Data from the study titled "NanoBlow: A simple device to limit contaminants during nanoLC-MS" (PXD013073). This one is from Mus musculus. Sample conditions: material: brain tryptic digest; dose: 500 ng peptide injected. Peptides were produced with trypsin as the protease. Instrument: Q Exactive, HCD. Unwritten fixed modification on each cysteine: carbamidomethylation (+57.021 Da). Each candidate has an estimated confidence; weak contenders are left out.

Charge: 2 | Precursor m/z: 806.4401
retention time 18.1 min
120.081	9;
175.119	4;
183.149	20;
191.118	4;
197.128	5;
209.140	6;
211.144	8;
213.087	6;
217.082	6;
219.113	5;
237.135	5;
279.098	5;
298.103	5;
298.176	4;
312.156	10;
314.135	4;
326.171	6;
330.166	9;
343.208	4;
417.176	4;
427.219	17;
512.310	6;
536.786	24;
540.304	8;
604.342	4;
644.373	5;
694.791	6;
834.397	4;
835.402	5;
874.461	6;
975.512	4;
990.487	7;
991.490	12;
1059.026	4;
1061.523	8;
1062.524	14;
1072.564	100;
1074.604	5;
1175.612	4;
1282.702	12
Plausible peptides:
  LTDPIPTTETSIAPR (0.90)
Chemical formula: C70H118N18O25
Matched intensity: 69%
From protein: AP2-associated protein kinase 1 (Aak1, Q3UHJ0)
Protein positions: 353-367
Organism: Mus musculus
Neutral mass: 1610.866 Da
Explained peaks: 175.12 [y1+], 343.21 [y3+], 644.37 [y6+], 874.46 [y8+], 975.51 [y9+], 1072.56 [y10+], 536.79 [y10++], 1282.70 [y12+], 330.17 [b3+], 427.22 [b4+], 540.30 [b5+], 197.13 [b2-H2O+], 312.16 [b3-H2O+], 512.31 [a5+], 183.15 [internal PI-CO], 211.14 [internal PI], 213.09 [internal DP], 217.08 [internal TD], 314.14 [internal TDP], 326.17 [internal DPI]
Probable second peptide in the scan: FASEIAGVDDLGTTGR/2 at m/z 804.90, with 219.11 [b2+], 604.34 [y6+], 834.40 [y8+], 990.49 [y10+], 1061.52 [y11+]